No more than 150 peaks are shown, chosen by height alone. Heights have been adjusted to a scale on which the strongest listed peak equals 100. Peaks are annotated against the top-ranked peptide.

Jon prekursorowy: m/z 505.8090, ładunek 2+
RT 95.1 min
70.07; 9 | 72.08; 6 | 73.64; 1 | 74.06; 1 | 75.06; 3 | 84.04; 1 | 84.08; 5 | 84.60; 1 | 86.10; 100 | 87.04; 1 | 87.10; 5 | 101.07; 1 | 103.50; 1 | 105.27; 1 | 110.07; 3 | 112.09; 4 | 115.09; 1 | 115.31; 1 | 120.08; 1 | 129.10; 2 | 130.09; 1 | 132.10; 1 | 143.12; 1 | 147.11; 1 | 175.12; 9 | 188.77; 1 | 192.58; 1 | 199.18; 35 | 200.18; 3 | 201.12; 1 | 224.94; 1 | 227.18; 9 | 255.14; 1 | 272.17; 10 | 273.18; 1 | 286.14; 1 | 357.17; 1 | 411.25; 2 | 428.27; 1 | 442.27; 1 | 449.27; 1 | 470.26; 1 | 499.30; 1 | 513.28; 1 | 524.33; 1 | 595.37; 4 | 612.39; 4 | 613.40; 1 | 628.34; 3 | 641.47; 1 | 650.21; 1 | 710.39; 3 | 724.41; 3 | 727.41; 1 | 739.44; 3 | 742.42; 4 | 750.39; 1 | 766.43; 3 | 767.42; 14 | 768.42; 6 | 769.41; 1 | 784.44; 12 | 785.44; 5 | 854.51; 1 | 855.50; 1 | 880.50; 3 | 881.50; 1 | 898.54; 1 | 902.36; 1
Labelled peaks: 175.12 y1; 272.17 y2; 428.27 y3; 612.39 y5; 727.41 y6; 784.44 y7; 449.27 y8^2; 227.18 b2; 470.26 b5; 739.44 b7; 255.14 y2-NH3; 411.25 y3-NH3; 524.33 y4-NH3; 595.37 y5-NH3; 710.39 y6-NH3; 766.43 y7-H2O; 767.42 y7-NH3; 880.50 y8-NH3; 199.18 a2; 442.27 a5; 286.14 int(LGD); 357.17 int(LGDA); 70.07 Imm-P; 86.10 Imm-L/I; 112.09 Imm-R-NH3; 87.10 Imm-L/I 13C; 200.18 a2 13C; 273.18 y2 13C; 613.40 y5 13C; 768.42 y7-NH3 13C; 785.44 y7 13C; 881.50 y8-NH3 13C
Top hit: LLGDALRPR (99%)
PTMs: none | Molecular formula: C44H79N15O12 | Precursor mass error: +0.2 ppm | Share of listed intensity explained: 82% | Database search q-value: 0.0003 | From protein: Large ribosomal subunit protein uL18 (rplR, P56043) | Precursor neutral mass: 1009.603 Da

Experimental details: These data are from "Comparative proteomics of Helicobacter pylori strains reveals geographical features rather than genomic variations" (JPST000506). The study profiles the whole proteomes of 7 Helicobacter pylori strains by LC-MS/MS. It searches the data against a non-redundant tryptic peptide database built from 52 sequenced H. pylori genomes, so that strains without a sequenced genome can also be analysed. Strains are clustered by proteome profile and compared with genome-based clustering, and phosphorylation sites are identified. Recorded for this sample: organism: Helicobacter pylori. Digestion: trypsin.